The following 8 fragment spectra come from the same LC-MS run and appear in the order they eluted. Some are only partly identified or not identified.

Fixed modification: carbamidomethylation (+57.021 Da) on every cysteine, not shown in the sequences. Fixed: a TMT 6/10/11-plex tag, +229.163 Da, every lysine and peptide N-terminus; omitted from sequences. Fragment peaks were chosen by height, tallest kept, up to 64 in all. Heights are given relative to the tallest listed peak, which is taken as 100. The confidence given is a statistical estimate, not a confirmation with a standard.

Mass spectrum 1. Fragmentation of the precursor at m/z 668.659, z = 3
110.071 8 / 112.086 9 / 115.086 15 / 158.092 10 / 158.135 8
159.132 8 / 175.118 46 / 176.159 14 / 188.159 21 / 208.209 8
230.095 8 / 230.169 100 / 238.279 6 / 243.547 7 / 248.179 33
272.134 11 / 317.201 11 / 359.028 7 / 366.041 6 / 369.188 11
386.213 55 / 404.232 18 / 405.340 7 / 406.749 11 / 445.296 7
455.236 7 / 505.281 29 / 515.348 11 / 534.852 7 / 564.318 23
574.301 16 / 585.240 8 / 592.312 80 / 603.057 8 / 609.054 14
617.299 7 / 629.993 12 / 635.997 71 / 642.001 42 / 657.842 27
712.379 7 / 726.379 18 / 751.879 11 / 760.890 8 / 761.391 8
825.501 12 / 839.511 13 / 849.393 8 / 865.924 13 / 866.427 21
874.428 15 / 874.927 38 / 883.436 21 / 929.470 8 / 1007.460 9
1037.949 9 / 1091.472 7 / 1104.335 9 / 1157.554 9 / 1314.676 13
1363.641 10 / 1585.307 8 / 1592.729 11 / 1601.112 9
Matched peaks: 112.086 R-NH3 immonium | 158.092 y1-NH3 | 175.118 y1 | 230.169 intact tag | 272.134 y2-NH3 | 317.201 b1 | 369.188 y3-NH3 | 386.213 y3 | 404.232 b2 | 406.749 y5-H3PO4++ | 445.296 SK internal | 455.236 y4-H3PO4 | 505.281 b3 | 564.318 a4 | 574.301 b4-H2O | 592.312 b4 | 635.997 precursor-H3PO4+++ | 657.842 y10-H3PO4++ | 726.379 b10++ | 751.879 y12-H3PO4++ | 760.890 b11-H3PO4++ | 761.391 b11-H3PO4++ isotope | 849.393 b6 | 1007.460 b8 | 1314.676 y10-H3PO4
Potential peptides: {"SSTSPCGTSKS(ph)PNR": "99%"}
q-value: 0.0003
Source protein: Nuclear receptor corepressor 1 (NCOR1, O75376)
Species: Homo sapiens

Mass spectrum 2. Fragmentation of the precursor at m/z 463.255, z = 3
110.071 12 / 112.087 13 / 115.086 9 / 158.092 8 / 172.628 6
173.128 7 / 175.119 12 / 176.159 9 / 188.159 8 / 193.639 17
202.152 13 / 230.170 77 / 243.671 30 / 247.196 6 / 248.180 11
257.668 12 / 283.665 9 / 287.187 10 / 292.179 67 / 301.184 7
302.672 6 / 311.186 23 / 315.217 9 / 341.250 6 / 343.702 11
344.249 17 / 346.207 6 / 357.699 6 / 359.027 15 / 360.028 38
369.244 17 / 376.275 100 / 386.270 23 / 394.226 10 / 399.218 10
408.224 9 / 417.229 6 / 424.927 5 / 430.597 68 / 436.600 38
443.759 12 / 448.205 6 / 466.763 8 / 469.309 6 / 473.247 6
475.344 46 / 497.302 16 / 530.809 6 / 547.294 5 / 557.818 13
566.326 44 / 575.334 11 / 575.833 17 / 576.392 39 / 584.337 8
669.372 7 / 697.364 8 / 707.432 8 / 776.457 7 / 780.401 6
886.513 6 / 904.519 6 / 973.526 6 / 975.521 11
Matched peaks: 112.087 R-NH3 immonium | 193.639 b1++ | 230.170 intact tag | 257.668 b2++ | 292.179 b3-H3PO4++ | 357.699 b4-H3PO4++ | 376.275 y1 | 386.270 b1 | 408.224 b5-H3PO4++ | 430.597 precursor-H3PO4+++ | 448.205 b5-H2O++ | 475.344 y2 | 497.302 b2-NH3 | 576.392 y3 | 707.432 y4 | 776.457 y5-H3PO4
Potential peptides: {"RQS(ph)MTVK": "98%"}
Source protein: Breakpoint cluster region protein (BCR, P11274)
Species: Homo sapiens

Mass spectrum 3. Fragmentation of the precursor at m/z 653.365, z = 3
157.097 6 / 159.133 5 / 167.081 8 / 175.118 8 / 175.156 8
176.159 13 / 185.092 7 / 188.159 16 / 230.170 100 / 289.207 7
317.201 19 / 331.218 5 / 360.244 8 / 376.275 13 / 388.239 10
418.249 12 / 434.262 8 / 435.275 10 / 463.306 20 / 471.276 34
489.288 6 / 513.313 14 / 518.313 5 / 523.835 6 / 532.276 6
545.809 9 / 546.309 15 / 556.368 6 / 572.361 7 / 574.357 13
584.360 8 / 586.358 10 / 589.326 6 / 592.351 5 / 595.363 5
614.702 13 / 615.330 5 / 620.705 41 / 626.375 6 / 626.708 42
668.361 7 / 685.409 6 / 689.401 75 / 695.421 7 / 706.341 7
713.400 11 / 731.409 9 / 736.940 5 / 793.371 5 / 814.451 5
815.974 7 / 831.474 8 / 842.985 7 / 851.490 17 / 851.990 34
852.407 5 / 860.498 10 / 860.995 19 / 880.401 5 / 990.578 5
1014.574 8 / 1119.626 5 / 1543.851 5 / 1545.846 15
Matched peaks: 230.170 intact tag | 289.207 a1 | 317.201 b1 | 360.244 a2 | 376.275 y1 | 388.239 b2 | 463.306 y2 | 471.276 b3-H3PO4 | 523.835 y5++ | 556.368 TKP internal | 574.357 y6++ | 584.360 b4-H3PO4 | 586.358 b7-H3PO4++ | 592.351 y3 | 620.705 precursor-H3PO4+++ | 685.409 ETKP internal | 689.401 y4 | 695.421 y8++ | 713.400 b5-H3PO4 | 736.940 y9-H3PO4++ | 793.371 b5-H2O | 814.451 b6-H3PO4
Potential peptides: {"SAT(ph)LETKPESK": "95%"}
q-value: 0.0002
Source protein: Interferon gamma receptor 1 (IFNGR1, P15260)
Species: Homo sapiens

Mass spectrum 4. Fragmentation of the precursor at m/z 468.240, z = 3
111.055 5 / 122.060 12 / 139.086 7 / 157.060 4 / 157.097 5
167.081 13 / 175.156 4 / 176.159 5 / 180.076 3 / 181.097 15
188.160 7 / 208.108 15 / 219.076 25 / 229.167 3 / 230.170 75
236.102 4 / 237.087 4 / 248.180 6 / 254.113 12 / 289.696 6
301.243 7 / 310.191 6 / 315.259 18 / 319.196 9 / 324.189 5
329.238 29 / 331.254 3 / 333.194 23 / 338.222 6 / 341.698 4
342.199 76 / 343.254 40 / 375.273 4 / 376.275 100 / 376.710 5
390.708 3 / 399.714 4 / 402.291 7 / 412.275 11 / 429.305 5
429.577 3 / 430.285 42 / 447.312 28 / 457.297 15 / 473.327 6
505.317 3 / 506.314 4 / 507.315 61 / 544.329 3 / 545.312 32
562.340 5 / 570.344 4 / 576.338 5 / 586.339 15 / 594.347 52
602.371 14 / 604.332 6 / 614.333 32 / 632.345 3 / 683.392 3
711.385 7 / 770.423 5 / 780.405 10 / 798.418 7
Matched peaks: 230.170 intact tag | 315.259 a1 | 343.254 b1 | 376.275 y1 | 402.291 a2 | 412.275 b2-H2O | 430.285 b2 | 507.315 y2 | 545.312 b3 | 576.338 y3-H2O | 594.347 y3 | 614.333 b4-H3PO4 | 711.385 b5-H3PO4 | 798.418 b6-H3PO4
Potential peptides: {"LSDS(ph)PSMK": "90%", "LSDSPS(ph)MK": "5%"}
The peaks do not settle the modification site.
Source protein: Polymerase delta-interacting protein 3 (POLDIP3, Q9BY77)
Species: Homo sapiens

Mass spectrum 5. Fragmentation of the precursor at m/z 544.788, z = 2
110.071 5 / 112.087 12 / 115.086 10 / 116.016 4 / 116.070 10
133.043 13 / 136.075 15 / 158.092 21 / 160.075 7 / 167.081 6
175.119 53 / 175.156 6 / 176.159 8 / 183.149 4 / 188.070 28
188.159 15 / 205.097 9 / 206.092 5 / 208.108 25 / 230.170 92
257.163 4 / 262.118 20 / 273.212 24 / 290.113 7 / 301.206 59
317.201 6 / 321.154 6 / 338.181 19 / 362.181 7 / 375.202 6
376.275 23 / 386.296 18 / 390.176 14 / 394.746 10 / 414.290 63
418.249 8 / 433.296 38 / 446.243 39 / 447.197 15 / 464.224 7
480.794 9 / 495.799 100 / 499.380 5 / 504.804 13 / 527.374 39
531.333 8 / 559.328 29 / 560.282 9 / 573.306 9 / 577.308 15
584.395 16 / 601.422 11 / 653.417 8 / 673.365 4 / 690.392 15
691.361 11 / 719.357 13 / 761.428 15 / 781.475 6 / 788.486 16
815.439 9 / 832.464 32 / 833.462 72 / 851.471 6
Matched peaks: 112.087 R-NH3 immonium | 136.075 Y immonium | 158.092 y1-NH3 | 175.119 y1 | 230.170 intact tag | 273.212 a1 | 301.206 b1 | 321.154 y2-NH3 | 338.181 y2 | 386.296 a2 | 414.290 b2 | 464.224 y4-H3PO4 | 495.799 precursor-H3PO4++ | 499.380 a3 | 527.374 b3 | 577.308 y5-H3PO4 | 584.395 b4 | 653.417 b5-H3PO4 | 690.392 y6-H3PO4
Potential peptides: {"AILGS(ph)YR": "99%"}
Source protein: Protein capicua homolog (CIC, Q96RK0)
Species: Homo sapiens

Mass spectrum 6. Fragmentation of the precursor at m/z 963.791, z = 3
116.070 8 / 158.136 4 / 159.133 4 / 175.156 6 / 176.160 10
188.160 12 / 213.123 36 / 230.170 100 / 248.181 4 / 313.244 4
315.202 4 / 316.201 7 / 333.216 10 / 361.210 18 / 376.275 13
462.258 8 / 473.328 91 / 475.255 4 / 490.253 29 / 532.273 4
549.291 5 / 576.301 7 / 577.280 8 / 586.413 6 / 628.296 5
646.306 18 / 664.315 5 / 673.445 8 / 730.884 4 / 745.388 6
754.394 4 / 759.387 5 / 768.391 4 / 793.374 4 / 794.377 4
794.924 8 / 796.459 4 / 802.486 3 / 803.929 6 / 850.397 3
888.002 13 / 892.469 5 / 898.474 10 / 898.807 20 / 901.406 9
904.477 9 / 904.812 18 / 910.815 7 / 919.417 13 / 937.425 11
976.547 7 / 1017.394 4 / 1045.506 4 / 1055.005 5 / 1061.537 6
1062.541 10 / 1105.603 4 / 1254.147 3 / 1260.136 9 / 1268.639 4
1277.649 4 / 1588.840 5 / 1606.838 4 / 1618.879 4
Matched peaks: 230.170 intact tag | 333.216 a1 | 361.210 b1 | 376.275 y1 | 462.258 a2 | 473.328 y2 | 490.253 b2 | 549.291 a3 | 577.280 b3 | 586.413 y3 | 646.306 b4-H3PO4 | 673.445 y4 | 793.374 b5-H3PO4 | 802.486 y5 | 850.397 b6-H3PO4 | 888.002 y12++ | 976.547 y7 | 1017.394 b7-H3PO4 | 1105.603 y8
Potential peptides: {"MESS(ph)FGS(ph)PSKQESSESLPK": "70%", "MESSFGS(ph)PS(ph)KQESSESLPK": "15%", "MESS(ph)FGSPS(ph)KQESSESLPK": "5%"}
The peaks do not settle the modification site.
Source protein: Activating transcription factor 7-interacting protein 1 (ATF7IP, Q6VMQ6)
Species: Homo sapiens

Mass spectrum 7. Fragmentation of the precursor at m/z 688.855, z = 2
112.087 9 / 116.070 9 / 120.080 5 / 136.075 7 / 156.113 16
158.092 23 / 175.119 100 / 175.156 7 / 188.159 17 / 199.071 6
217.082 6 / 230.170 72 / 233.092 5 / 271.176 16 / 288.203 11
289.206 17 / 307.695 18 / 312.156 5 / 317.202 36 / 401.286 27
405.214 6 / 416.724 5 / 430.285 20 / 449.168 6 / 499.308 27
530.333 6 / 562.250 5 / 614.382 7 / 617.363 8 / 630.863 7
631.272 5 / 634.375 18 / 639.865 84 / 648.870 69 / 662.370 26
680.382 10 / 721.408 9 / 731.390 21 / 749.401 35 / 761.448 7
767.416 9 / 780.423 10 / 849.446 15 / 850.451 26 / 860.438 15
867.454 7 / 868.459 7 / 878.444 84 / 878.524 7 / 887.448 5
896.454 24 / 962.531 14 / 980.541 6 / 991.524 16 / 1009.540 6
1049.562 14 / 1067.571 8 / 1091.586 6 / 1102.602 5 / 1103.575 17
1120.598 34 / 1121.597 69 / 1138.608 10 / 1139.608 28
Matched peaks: 112.087 R-NH3 immonium | 136.075 Y immonium | 158.092 y1-NH3 | 175.119 y1 | 199.071 SE-H2O internal | 217.082 SE internal | 230.170 intact tag | 271.176 y2-NH3 | 288.203 y2 | 289.206 a1 | 317.202 b1 | 401.286 y3 | 430.285 b2 | 499.308 b3-H3PO4 | 530.333 y4 | 617.363 y5 | 639.865 precursor-H3PO4++ | 662.370 b4-H3PO4 | 749.401 b5-H3PO4 | 780.423 y6 | 849.446 y7-H3PO4 | 878.444 b6-H3PO4 | 962.531 y8-H3PO4 | 991.524 b7-H3PO4
Potential peptides: {"SLS(ph)YSEILR": "90%", "SLSYS(ph)EILR": "5%"}
The peaks do not settle the modification site.
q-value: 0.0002
Source protein: Engulfment and cell motility protein 2 (ELMO2, Q96JJ3)
Species: Homo sapiens

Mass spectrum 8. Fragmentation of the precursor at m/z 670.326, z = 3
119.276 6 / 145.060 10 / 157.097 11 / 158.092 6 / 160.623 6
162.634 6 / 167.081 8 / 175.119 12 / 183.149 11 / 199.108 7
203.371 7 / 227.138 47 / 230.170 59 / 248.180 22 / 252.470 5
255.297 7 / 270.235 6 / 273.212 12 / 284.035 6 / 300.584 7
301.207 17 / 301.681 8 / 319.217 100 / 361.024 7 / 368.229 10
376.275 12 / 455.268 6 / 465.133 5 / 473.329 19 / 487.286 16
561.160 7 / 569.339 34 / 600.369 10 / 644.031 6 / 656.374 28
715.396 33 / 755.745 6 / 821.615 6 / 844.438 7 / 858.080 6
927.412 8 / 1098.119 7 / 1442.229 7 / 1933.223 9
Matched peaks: 158.092 y1-NH3 | 175.119 y1 | 230.170 intact tag | 273.212 a1 | 301.207 b1 | 368.229 y3-NH3 | 487.286 b2 | 569.339 y5 | 600.369 b3 | 656.374 y6 | 715.396 b4 | 844.438 b5
Potential peptides: {"AWLDEDS(ph)NLSPSPLR": "95%"}
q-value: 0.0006
Source protein: INO80 complex subunit B (INO80B, Q9C086)
Species: Homo sapiens

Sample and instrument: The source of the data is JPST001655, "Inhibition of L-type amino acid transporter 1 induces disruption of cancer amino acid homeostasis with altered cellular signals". Sample: Homo sapiens. Experimental condition: material: biliary tract cancer cells; strain: KKU-100; time: 30 min; extract: Fe(III)-IMAC phosphopeptide enrichment. The protease used was trypsin. Instrument of acquisition: Q Exactive.